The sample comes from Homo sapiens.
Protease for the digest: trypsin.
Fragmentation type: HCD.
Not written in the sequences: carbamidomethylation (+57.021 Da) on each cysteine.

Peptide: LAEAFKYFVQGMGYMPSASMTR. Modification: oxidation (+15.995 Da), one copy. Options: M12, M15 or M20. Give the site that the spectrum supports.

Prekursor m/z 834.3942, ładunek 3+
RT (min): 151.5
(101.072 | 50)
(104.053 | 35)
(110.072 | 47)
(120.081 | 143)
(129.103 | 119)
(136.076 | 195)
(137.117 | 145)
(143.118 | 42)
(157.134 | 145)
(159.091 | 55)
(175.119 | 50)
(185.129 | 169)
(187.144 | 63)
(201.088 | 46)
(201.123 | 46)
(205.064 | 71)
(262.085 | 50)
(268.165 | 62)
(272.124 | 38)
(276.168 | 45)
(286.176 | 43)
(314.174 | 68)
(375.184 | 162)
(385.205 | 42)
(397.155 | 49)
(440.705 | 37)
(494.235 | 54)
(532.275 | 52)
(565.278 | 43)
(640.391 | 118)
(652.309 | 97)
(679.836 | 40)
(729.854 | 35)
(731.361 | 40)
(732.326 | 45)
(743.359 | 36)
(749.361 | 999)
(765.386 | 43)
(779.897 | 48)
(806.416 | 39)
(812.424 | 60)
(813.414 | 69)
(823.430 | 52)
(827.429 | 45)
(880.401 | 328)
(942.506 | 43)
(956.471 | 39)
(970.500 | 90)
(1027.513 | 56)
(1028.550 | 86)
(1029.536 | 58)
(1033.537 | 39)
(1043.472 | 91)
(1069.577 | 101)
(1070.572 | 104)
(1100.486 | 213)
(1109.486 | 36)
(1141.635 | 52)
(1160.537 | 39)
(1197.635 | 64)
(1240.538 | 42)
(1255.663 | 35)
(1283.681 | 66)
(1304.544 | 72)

M12 bears the modification, and the peptide is LAEAFKYFVQGM[Oxidation]GYMPSASMTR. y8 at 880.401, y9 at 1043.472 and y10 at 1100.486 will fit M12 but will not fit M15. What is seen for y7 at 749.361, y8 at 880.401 and y10 at 1100.486 fits M12 and does not fit M20.

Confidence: 99%
Fragment ions: immonium Q (101.072), immonium M (104.053), immonium F (120.081), immonium Y (136.076), a2 (157.134), y1 (175.119), b2 (185.129), int. AE (201.088), int. GM[Oxidation] (205.064), int. GM[Oxidation]G (262.085), int. AEA (272.124), y2 (276.168), a3 (286.176), b3 (314.174), y7^2+ (375.184), b4 (385.205), y8^2+ (440.705), y4 (494.235), b5 (532.275), y5 (565.278), y6 (652.309), b13^2+ (729.854), y7-18 (731.361), y7-17 (732.326), y7 (749.361), b7-17 (806.416), b7 (823.430), y8 (880.401), a8 (942.506), b8 (970.500), y9 (1043.472), b9 (1069.577), b9 M+1 (1070.572), y10 (1100.486), b10 (1197.635), y12-64 (1240.538), y12 (1304.544)